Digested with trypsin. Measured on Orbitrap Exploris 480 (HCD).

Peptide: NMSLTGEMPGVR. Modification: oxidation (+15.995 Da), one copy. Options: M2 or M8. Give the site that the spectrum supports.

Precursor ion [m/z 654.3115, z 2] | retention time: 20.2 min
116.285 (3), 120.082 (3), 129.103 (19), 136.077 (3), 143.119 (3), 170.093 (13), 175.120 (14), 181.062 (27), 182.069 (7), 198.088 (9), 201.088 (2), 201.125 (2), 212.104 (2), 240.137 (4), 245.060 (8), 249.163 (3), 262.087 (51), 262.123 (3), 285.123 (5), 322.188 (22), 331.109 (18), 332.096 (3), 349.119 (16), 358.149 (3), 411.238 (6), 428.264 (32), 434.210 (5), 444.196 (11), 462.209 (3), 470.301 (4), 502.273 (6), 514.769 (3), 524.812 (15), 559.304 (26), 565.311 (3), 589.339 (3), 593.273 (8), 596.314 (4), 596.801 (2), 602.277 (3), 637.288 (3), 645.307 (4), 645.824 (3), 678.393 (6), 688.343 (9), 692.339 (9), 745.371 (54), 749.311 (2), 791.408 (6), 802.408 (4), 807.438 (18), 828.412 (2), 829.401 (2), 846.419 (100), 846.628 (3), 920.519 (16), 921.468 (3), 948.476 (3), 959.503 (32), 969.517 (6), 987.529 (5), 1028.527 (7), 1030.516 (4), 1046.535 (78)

The site turns out to be M2: NM(+15.99)SLTGEMPGVR. y7+ at 745.371, y8+ at 846.419 and y10+ at 1046.535 can be matched with the modification on M2, but not with it on M8.

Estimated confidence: 99%
Annotation:
846.419	y8+
1046.535	y10+
745.371	y7+
262.087	b2+
959.503	y9+
428.264	y4+
559.304	y5+
331.109	b3-H2O+
349.119	b3+
175.120	y1+
444.196	b4-H2O+
688.343	y6+
198.088	b2-CH4SO+
245.060	b2-NH3+
1028.527	y10-H2O+
411.238	y4-NH3+
285.123	b3-CH4SO+
434.210	a4+
645.307	prec-H2O++
332.096	b3-NH3+
514.769	y10-H2O++
462.209	b4+
749.311	b7+
828.412	y8-H2O+
201.125	SL internal
Probably mixed in: MEKIELKDFR (2+, m/z 654.86): y2+ 322.188, b4+ 502.273, y4+ 565.311, y5+ 678.393, y6+ 807.438, y7+ 920.519, b8+ 987.529